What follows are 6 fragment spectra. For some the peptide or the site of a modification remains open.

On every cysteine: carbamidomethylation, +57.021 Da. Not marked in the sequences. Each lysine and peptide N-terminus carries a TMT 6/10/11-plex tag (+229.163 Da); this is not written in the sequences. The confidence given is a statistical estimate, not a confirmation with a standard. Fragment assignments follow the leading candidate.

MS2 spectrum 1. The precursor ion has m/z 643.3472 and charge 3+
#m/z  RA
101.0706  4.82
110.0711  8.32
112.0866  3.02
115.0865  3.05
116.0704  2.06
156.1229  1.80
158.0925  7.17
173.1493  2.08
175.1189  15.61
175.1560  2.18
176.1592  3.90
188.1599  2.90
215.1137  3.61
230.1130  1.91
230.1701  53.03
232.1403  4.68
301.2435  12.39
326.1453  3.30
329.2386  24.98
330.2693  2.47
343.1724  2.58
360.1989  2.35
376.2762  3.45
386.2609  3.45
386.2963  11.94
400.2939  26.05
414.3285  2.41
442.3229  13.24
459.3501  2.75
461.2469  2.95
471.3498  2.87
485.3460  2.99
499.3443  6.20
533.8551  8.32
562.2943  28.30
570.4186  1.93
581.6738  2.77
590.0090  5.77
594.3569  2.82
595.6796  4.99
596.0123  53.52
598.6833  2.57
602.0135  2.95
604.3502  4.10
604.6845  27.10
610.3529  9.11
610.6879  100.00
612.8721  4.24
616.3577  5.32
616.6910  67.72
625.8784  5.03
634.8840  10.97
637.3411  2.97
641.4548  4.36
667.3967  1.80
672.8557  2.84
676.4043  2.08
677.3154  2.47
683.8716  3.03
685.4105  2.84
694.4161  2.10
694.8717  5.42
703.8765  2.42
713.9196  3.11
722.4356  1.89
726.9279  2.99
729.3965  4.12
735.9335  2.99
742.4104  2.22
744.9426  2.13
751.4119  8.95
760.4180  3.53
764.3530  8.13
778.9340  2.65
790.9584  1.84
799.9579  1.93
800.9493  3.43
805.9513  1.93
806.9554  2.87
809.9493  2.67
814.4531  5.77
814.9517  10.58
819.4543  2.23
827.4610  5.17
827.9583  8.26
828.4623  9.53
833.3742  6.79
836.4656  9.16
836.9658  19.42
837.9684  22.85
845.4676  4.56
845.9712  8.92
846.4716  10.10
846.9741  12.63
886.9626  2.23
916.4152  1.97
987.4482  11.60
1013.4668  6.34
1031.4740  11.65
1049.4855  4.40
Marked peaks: 175.1189 y1; 232.1403 y2; 360.1989 y3; 461.2469 y4; 562.2943 y5; 677.3154 y6; 764.3530 y7; 329.2386 b1; 442.3229 b2; 400.2939 b3++; 499.3443 b5++; 683.8716 b8++; 158.0925 y1-NH3; 215.1137 y2-NH3; 343.1724 y3-NH3; 833.3742 y8-H3PO4; 1031.4740 y10-H3PO4; 694.8717 y11-H3PO4++; 751.4119 y12-H3PO4++; 533.8551 b6-H3PO4++; 634.8840 b8-H3PO4++; 685.4105 b9-H3PO4++; 735.9335 b10-H3PO4++; 799.9579 b11-H3PO4++; 301.2435 a1; 414.3285 a2; 610.6879 p-H3PO4+++; 637.3411 p-H2O+++; 101.0706 imm(Q); 112.0866 imm(R-NH3); 230.1701 tag ion
Proposed peptides:
* VIKPTS[+79.9663]SDTTQGR - confident, 98%
Elemental formula: C73[13C]8H141N20[15N]2O29P

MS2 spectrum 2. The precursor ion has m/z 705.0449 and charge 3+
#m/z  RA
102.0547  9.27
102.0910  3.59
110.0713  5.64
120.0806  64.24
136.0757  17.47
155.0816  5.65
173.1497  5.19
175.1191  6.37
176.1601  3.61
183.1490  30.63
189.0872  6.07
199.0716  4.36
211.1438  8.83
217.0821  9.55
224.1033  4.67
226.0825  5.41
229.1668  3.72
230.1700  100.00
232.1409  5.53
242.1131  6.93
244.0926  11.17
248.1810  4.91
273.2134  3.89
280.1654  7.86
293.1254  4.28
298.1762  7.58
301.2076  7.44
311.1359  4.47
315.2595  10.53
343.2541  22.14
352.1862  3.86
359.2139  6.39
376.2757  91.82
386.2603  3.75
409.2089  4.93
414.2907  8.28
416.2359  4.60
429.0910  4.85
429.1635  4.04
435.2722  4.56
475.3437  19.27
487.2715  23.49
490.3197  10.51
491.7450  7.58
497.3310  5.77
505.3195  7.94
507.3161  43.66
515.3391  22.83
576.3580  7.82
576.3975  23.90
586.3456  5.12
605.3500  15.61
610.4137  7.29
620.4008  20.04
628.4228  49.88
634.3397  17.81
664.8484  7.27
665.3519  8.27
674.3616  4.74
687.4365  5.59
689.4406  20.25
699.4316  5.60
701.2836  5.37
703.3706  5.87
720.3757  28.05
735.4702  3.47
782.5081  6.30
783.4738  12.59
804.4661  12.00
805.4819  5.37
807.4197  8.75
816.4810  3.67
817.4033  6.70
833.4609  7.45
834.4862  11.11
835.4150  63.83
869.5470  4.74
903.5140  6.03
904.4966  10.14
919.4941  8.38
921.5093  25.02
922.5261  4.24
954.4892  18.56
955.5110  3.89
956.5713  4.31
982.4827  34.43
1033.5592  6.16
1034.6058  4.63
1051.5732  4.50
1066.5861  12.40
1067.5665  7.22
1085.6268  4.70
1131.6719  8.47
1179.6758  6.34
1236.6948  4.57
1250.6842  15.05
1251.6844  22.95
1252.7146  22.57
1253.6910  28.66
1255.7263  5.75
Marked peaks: 376.2757 y1; 475.3437 y2; 576.3975 y3; 921.5093 y6; 359.2139 b1; 416.2359 b2; 487.2715 b3; 634.3397 b4; 835.4150 b6; 982.4827 b7; 817.4033 b6-H2O; 807.4197 a6; 954.4892 a7; 280.1654 internal-PIS-H2O; 298.1762 internal-PIS; 102.0547 imm(E); 120.0806 imm(F); 230.1700 tag ion
Proposed peptides:
* EGAFSNFPISEETVK - confident, 99%
Elemental formula: C90[13C]8H151N19[15N]2O30

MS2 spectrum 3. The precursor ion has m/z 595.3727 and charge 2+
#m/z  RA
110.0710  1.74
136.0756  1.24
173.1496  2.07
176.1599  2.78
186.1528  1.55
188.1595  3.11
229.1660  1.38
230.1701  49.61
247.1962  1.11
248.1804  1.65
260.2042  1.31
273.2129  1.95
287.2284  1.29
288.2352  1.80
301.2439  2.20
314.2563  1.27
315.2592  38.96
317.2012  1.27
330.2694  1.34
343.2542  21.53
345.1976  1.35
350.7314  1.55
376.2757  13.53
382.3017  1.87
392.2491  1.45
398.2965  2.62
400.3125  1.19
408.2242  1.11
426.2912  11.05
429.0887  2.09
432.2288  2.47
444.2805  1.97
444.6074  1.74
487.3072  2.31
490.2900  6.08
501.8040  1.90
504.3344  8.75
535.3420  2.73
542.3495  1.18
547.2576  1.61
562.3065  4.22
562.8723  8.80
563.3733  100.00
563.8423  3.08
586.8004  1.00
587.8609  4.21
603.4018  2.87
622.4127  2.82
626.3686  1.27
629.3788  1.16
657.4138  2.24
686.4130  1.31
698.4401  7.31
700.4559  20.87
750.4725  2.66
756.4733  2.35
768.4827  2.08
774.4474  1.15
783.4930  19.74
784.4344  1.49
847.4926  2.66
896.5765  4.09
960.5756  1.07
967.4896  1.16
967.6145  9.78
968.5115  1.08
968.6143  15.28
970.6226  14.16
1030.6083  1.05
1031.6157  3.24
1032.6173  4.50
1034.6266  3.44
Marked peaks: 376.2757 y1; 504.3344 y3; 700.4559 y5; 350.7314 y5++; 847.4926 y6; 343.2542 b1; 490.2900 b2; 686.4130 b4; 487.3072 y3-NH3; 783.4930 y6-CH4SO; 426.2912 b2-CH4SO; 622.4127 b4-CH4SO; 750.4725 b6-CH4SO; 315.2592 a1; 563.3733 p-CH4SO++; 230.1701 tag ion
Proposed peptides:
* LM[+15.9949]VPAGK - leaning, 80%
* LM[+15.9949]PVAGK - doubtful, 10%
The peaks leave doubt about the order of one residue pair.

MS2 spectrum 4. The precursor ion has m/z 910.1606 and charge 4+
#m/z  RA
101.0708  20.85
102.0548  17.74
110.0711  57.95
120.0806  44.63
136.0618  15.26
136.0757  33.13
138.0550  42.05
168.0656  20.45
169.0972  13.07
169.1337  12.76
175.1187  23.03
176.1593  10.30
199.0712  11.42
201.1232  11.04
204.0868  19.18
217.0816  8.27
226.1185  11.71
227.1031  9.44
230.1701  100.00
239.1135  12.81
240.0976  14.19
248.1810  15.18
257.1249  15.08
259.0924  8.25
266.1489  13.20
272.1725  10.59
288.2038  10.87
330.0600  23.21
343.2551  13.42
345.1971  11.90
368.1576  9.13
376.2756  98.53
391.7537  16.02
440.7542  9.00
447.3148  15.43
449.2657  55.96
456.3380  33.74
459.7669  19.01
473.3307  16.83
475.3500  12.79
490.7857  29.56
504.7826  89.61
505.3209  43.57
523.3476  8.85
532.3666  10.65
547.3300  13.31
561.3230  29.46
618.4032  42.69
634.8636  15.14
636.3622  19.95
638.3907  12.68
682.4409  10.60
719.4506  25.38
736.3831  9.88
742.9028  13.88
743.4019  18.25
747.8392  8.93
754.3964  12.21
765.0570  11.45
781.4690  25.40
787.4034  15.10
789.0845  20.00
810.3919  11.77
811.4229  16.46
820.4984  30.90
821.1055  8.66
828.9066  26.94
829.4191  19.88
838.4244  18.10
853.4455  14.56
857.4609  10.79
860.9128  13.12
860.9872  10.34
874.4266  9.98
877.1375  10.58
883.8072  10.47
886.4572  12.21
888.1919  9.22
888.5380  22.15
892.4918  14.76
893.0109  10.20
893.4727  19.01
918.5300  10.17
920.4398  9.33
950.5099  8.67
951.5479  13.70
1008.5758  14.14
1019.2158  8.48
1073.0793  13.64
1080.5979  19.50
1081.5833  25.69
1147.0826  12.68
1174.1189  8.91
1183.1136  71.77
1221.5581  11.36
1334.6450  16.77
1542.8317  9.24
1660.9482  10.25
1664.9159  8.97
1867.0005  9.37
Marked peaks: 376.2756 y1; 447.3148 y2; 343.2551 b1; 456.3380 b2; 918.5300 b6; 638.3907 b7++; 893.0109 b11++; 102.0548 imm(E); 136.0757 imm(Y); 230.1701 tag ion
Proposed peptides:
* LLDM[+15.9949]LSKEPPWCDGSNCY[+79.9663]ECT[+79.9663]AK - leaning, 70%
* LLDM[+15.9949]LSKEPPWCDGS[+79.9663]NCYECT[+79.9663]AK - doubtful, 10%
* LLDM[+15.9949]LSKEPPWCDGS[+79.9663]NCY[+79.9663]ECTAK - doubtful, 10%
Localization is not certain.

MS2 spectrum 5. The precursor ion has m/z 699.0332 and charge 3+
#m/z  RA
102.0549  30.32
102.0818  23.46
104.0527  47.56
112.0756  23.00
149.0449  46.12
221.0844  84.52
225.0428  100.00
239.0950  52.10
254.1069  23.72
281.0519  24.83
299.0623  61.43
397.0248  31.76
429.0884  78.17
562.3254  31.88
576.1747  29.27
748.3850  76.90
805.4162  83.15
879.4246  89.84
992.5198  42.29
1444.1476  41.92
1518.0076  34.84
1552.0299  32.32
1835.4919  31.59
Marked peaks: 805.4162 y7; 562.3254 b3; 748.3850 b5; 879.4246 b6; 992.5198 b7; 102.0549 imm(E); 104.0527 imm(M)
Proposed peptides:
* QGFGEMLQAVPLADSFR - fairly confident, 90%
Elemental formula: C91[13C]4H148N23[15N]O27S

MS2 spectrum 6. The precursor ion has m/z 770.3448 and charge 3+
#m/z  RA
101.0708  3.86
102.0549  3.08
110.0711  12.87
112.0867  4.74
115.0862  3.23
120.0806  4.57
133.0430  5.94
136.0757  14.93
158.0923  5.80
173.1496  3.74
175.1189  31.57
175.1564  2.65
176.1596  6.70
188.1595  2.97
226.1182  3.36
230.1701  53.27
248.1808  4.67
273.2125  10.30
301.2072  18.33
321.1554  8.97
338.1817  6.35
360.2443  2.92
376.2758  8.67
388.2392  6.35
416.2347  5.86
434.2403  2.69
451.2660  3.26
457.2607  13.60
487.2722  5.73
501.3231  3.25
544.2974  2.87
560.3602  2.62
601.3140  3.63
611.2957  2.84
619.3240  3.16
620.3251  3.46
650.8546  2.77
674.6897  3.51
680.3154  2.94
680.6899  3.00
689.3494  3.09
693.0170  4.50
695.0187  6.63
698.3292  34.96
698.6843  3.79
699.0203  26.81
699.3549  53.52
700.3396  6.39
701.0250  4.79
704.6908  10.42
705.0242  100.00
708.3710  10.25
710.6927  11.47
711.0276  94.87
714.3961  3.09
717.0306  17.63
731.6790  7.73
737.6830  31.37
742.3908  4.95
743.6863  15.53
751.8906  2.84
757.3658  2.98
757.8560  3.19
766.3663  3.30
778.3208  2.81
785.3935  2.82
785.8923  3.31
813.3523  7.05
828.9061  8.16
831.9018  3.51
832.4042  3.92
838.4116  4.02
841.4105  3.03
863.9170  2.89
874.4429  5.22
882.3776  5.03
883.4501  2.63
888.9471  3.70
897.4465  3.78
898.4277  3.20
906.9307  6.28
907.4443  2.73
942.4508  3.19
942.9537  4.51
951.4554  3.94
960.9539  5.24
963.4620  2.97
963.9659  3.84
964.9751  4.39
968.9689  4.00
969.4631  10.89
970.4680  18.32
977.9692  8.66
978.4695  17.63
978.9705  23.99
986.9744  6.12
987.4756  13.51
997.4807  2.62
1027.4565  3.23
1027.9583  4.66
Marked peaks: 175.1189 y1; 338.1817 y2; 451.2660 y3; 611.2957 y4; 698.3292 y5; 813.3523 y6; 301.2072 b1; 388.2392 b2; 158.0923 y1-NH3; 321.1554 y2-NH3; 434.2403 y3-NH3; 680.3154 y5-H2O; 882.3776 y7-H3PO4; 620.3251 y8-H3PO4++; 700.3396 y9-H3PO4++; 785.3935 y11-H3PO4++; 828.9061 y12-H3PO4++; 457.2607 b3-H3PO4; 544.2974 b4-H3PO4; 601.3140 b5-H3PO4; 714.3961 b6-H3PO4; 757.3658 b10-H3PO4++; 273.2125 a1; 360.2443 a2; 737.6830 p-H3PO4+++; 112.0867 imm(R-NH3); 133.0430 imm(C(cam)); 136.0757 imm(Y); 230.1701 tag ion; 785.8923 y11-H3PO4++ isotope
Proposed peptides:
* ASS[+79.9663]SGLCKS[+79.9663]DSCLYR - fairly confident, 90%
* ASSS[+79.9663]GLCKS[+79.9663]DSCLYR - doubtful, 5%
Localization is not certain.
Elemental formula: C83[13C]8H153N23[15N]2O36P2S2

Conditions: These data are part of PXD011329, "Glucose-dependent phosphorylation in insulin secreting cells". Organism(s): Rattus norvegicus. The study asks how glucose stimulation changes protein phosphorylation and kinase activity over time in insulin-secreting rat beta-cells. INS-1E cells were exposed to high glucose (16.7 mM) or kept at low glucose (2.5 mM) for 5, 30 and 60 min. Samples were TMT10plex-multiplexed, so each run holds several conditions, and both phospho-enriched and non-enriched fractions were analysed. The sample was digested using trypsin. The measurements were made on LTQ Orbitrap Elite.